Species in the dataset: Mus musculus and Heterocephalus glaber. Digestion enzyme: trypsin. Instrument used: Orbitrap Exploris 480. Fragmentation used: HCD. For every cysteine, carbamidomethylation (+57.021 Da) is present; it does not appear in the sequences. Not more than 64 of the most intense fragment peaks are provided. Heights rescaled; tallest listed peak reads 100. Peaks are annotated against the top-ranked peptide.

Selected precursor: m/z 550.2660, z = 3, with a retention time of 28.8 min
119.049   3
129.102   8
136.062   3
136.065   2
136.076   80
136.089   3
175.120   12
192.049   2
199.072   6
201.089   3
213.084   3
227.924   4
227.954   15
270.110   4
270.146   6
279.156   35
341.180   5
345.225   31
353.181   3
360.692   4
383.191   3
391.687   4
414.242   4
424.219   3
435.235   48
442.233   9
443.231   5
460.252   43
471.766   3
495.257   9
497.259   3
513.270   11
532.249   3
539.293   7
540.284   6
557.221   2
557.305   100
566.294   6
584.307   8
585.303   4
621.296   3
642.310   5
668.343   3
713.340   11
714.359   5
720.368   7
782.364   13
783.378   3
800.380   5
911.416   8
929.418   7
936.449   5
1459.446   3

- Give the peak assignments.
  175.120 is y1 +R, 345.225 is y3 +GI, 460.252 is y4 +N[+0.9840], 557.305 is y5 +P, 279.156 is y5^2+, 720.368 is y6 +Y, 360.692 is y6^2+, 936.449 is y8 +SE, 270.146 is b3 +APT, 341.180 is b4 +A, 442.233 is b5 +T, 513.270 is b6 +A, 584.307 is b7 +A, 713.340 is b8 +E, 800.380 is b9 +S, 929.418 is b10 +E, 136.089 is y2-NH3^2+, 443.231 is y4-NH3, 540.284 is y5-NH3, 424.219 is b5-H2O, 495.257 is b6-H2O, 566.294 is b7-H2O, 782.364 is b9-H2O, 911.416 is b10-H2O, 201.089 is AE internal, 270.110 is PN[+0.9840]G internal, 383.191 is PN[+0.9840]GI internal, 136.076 is imm. Y

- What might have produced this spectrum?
  APTATAAESEYPN[+0.9840]GIR - very strong, 98%

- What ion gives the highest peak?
  m/z 557.305 is y5: the last 5 residues (PNGIR), charge 1+.

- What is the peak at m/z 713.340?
  The peak at m/z 713.340 belongs to b8, i.e. the first 8 residues (APTATAAE), charge 1+.

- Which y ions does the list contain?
  y1, y3, y4, y5, y6 and y8.